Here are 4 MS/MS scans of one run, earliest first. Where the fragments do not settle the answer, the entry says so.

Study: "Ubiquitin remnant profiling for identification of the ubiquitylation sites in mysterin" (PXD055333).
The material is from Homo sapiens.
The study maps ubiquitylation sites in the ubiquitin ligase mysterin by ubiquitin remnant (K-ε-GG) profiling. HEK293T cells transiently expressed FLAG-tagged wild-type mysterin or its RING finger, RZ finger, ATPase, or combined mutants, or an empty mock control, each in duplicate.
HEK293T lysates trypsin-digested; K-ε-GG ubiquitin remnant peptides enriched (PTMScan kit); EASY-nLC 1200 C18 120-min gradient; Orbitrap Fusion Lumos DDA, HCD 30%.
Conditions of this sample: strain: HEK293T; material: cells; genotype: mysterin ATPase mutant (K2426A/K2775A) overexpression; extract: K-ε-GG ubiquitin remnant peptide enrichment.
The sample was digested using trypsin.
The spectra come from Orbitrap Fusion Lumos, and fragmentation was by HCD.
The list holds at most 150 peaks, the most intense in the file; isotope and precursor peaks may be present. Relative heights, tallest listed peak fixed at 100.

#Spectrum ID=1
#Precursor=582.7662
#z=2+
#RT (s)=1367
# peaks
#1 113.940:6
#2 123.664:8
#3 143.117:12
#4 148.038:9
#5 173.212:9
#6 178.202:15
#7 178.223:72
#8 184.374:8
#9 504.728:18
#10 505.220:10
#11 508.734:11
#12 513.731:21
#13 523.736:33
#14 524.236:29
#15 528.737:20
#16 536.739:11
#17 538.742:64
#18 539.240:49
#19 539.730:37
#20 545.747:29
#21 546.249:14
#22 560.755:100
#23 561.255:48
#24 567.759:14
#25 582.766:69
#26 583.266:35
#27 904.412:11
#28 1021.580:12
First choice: no confident match
Observed mass: 1163.518 Da

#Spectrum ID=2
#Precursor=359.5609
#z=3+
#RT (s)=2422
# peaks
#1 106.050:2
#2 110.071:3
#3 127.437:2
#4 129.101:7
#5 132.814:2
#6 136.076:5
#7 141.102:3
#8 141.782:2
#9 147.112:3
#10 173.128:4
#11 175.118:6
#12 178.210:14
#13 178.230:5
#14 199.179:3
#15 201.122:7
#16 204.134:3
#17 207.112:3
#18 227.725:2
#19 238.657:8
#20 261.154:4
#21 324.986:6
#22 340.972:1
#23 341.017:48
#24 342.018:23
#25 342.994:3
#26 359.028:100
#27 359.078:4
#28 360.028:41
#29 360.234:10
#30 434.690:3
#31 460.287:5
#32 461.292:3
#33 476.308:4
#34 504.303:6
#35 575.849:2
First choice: no reliable match
Observed mass: 1075.661 Da

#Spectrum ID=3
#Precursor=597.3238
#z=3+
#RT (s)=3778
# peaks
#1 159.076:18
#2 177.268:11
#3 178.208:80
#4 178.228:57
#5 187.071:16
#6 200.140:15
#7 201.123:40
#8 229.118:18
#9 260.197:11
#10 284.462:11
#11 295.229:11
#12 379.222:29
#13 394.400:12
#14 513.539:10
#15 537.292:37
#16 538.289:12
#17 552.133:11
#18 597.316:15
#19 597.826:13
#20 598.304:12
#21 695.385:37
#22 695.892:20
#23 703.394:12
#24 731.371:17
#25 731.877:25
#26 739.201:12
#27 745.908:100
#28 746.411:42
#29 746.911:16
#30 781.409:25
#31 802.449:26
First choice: DALTAEK[+114.0429]SKIETEIK (40%) or DALTAEKSK[+114.0429]IETEIK (30%) or DALTAEKSKIETEIK[+114.0429] (15%)
The fragments leave the site open.
Protein's organism: Homo sapiens | Observed mass: 1788.950 Da
Explained peaks under the best match: a_2 (159.08), b_2 (187.07), y_2 (260.20), y_11++ (695.39), y_11++ M+1 (695.89), y_12++ (745.91), y_12++ M+1 (746.41), y_12++ M+2 (746.91), y_13++ (802.45)

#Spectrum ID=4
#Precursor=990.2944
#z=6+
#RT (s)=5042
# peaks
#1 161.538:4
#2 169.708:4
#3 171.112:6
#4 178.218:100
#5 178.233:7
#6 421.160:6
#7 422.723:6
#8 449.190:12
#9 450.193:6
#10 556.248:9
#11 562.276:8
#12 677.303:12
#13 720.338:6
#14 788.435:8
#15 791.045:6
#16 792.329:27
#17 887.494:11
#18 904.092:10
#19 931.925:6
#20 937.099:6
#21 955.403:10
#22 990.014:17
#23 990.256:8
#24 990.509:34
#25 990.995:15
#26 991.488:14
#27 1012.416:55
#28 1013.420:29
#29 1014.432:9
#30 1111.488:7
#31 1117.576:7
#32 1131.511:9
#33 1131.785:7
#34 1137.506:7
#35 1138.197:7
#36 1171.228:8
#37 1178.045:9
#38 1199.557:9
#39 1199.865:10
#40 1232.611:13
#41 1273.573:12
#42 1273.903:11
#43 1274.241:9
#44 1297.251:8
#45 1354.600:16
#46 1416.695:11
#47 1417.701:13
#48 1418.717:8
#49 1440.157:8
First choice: no peptide assigned
Observed mass: 5935.723 Da